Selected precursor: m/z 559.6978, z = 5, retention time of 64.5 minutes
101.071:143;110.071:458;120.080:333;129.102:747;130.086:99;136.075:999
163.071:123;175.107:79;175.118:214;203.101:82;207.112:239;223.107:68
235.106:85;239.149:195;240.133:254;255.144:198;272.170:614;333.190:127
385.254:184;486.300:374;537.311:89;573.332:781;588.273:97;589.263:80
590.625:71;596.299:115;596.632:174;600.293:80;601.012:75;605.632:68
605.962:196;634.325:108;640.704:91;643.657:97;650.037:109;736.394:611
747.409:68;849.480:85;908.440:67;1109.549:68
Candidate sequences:
- QKFSDLKLNGPQDHSHLLYSTIPR: very likely
PTMs: none; Cleavages seen: 7 of 23; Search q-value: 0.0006; Residues whose order the peaks leave open: Q1-L17
Fragment assignments: 101.071 a1, 110.071 immonium H, 120.080 b2-H2O^2+, 136.075 immonium Y, 175.118 y1, 207.112 internal FS-CO, 235.106 internal FS, 239.149 b2-H2O, 240.133 b2-NH3, 255.144 y2-NH3, 272.170 y2, 385.254 y3, 486.300 y4, 573.332 y5, 588.273 b5-H2O, 589.263 b5-NH3, 736.394 y6, 849.480 y7, 908.440 b16-NH3^2+

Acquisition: Material from Homo sapiens was analysed. The sample: strain: HEK293T; material: cells, streptavidin pull-down of biotinylated proteins; treatment: biotin; dose: 500 µM biotin; time: 3 h biotin labelling; medium: DMEM with 10% fetal bovine serum. Enzyme: trypsin. Instrument: LTQ Orbitrap Velos; fragmentation: HCD.